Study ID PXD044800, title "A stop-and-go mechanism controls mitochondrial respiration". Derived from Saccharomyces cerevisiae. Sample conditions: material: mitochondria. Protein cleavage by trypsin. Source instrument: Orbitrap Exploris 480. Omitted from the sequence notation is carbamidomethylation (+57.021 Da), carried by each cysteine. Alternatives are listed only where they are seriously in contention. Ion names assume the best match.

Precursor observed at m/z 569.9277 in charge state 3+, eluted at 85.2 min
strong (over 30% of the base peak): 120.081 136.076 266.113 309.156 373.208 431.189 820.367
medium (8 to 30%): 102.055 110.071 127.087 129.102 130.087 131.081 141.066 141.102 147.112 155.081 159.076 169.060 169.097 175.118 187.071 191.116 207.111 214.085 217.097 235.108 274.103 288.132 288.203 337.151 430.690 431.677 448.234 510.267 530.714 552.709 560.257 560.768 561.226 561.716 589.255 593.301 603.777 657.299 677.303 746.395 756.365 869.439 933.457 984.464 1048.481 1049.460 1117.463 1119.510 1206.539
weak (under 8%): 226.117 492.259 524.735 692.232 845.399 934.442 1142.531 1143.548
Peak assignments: 147.11 [y(1) +K], 373.21 [y(3) +PE], 510.27 [y(4) +H], 657.30 [y(5) +M(ox)], 820.37 [y(6) +Y], 933.46 [y(7) +L], 1048.48 [y(8) +D], 524.74 [y(8)²⁺], 1119.51 [y(9) +A], 560.26 [y(9)²⁺], 1206.54 [y(10) +S], 603.78 [y(10)²⁺], 677.30 [y(11)²⁺ +F], 187.07 [b(2) +EG], 589.26 [b(6)], 129.10 [y(1)-H2O], 130.09 [y(1)-NH3], 492.26 [y(4)-H2O], 593.30 [y(5)-CH4SO], 756.37 [y(6)-CH4SO], 169.06 [b(2)-H2O], 266.11 [b(3)-H2O], 337.15 [b(4)-H2O], 102.06 [a(1)], 159.08 [a(2)], 127.09 [GP-CO internal], 141.10 [PA-CO internal], 155.08 [GP internal], 169.10 [PA internal], 207.11 [FS-CO internal], 217.10 [FS-H2O internal], 226.12 [GPA internal], 235.11 [FS internal], 274.10 [SAD internal], 110.07 [immonium H], 120.08 [immonium F], 136.08 [immonium Y]
Match: EGPAFSADLYM(ox)HPEK
Est. probability: 99%
Calculated mass: 1706.7610 Da
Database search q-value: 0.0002
Protein match: Small ribosomal subunit protein mS35 (RSM24, Q03976)
Location: 42-56